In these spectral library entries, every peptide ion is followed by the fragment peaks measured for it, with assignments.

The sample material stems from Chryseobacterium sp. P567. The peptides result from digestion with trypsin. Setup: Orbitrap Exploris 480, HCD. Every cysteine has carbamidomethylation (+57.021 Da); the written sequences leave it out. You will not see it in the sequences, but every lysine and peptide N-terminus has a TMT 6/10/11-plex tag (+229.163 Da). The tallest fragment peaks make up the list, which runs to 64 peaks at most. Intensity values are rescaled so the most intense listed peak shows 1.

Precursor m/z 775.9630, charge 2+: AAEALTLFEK
116.739:0.02;
120.081:0.04 "immonium F";
154.868:0.03;
173.150:0.04;
175.156:0.04;
176.160:0.06;
186.153:0.03;
188.159:0.06;
202.077:0.38;
230.170:1.00 "intact tag";
272.124:0.03 "internal AEA";
273.212:0.22 "a1";
301.207:0.49 "b1";
330.271:0.02;
344.249:0.11 "a2";
372.244:0.31 "b2";
376.276:0.55 "y1";
468.244:0.03;
473.292:0.13 "a3";
487.307:0.03 "y2-H2O";
500.285:0.03;
501.287:0.65 "b3";
505.318:0.33 "y2";
544.329:0.11 "a4";
572.324:0.73 "b4";
652.386:0.54 "y3";
657.413:0.08 "a5";
685.408:0.60 "b5";
709.391:0.02;
742.425:0.09;
752.961:0.03;
753.949:0.12;
758.460:0.03 "a6";
765.470:0.36 "y4";
766.958:0.22 "precursor-H2O²⁺";
768.445:0.21 "b6-H2O";
786.454:0.58 "b6";
786.548:0.02;
822.484:0.02;
848.507:0.03 "y5-H2O";
855.514:0.03;
866.516:0.54 "y5";
871.545:0.05 "a7";
881.528:0.26 "b7-H2O";
899.538:0.33 "b7";
979.602:0.31 "y6";
1018.617:0.06 "a8";
1046.607:0.24 "b8";
1050.638:0.35 "y7";
1147.653:0.02 "a9";
1161.667:0.04 "y8-H2O";
1175.650:0.25 "b9";
1179.680:0.20 "y8";
1192.677:0.02;
1193.658:0.06;
1250.719:0.31 "y9";
1321.756:0.22;
1374.775:0.02;
1375.777:0.08;
1378.786:0.03;
1392.793:0.31;
1393.793:0.72;
1394.014:0.02;
1396.801:0.33
Estimated probability: 99%